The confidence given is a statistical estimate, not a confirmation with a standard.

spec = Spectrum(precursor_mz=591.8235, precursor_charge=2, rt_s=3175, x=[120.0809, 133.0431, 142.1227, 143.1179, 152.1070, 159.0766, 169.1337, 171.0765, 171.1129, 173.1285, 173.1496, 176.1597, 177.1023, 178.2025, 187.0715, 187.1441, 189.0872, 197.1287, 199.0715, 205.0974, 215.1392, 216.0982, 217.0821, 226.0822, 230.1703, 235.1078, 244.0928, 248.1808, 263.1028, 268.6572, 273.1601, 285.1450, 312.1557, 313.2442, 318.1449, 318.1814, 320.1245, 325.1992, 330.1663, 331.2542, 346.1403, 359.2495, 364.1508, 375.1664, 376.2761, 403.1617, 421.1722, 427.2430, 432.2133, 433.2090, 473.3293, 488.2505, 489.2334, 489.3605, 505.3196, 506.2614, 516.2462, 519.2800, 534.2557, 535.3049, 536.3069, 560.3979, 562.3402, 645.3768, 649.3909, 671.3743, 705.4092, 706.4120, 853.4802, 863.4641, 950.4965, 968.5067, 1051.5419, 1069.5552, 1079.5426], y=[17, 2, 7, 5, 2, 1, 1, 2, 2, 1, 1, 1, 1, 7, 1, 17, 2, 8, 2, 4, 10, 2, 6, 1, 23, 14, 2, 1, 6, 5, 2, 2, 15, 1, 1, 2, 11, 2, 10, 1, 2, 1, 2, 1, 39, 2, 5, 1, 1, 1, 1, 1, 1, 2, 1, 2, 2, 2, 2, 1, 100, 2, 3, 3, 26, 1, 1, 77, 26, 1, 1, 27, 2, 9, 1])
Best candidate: LTDFGLC[+57.0215]K[+229.1629]
Confidence: 95%
Modifications: carbamidomethylation on C7 and a TMT 6/10/11-plex tag on K8 | Formula: C50[13C]4H88N11[15N]O15S | Calculated monoisotopic mass: 1181.6317 Da | Error: +0.6 ppm | Bond coverage: 7 of 7
Annotation: 376.28: y1+ +K[+229.1629], 536.31: y2+ +C[+57.0215], 649.39: y3+ +L, 706.41: y4+ +G, 853.48: y5+ +F, 427.24: y5++, 968.51: y6+ +D, 1069.56: y7+ +T, 215.14: b2+ +LT, 330.17: b3+ +D, 534.26: b5+ +FG, 359.25: y1-NH3+, 519.28: y2-NH3+, 950.50: y6-H2O+, 1051.54: y7-H2O+, 197.13: b2-H2O+, 312.16: b3-H2O+, 516.25: b5-H2O+, 187.14: a2+, 506.26: a5+, 143.12: GL-CO internal, 171.11: GL internal, 177.10: FG-CO internal, 189.09: TD-CO internal, 199.07: TD-H2O internal, 205.10: FG internal, 217.08: TD internal, 235.11: DF-CO internal, 263.10: DF internal, 318.18: FGL internal, 320.12: DFG internal, 346.14: TDF-H2O internal, 364.15: TDF internal, 421.17: TDFG internal, 433.21: DFGL internal, 120.08: imm F, 133.04: imm C(cam), 230.17: cleaved tag

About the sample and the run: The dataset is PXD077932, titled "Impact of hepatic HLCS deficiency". Sample source (organism): Mus musculus. Experimental condition: run type: fraction series; material: liver; genotype: Hlcs floxed; time: 24 h fasted; tmt mix: eGFP-injected control and iCre-injected Hlcs liver knockout; fraction: 3. The protease here was trypsin. Fragmentation was carried out by HCD, with Orbitrap Fusion Lumos as the instrument.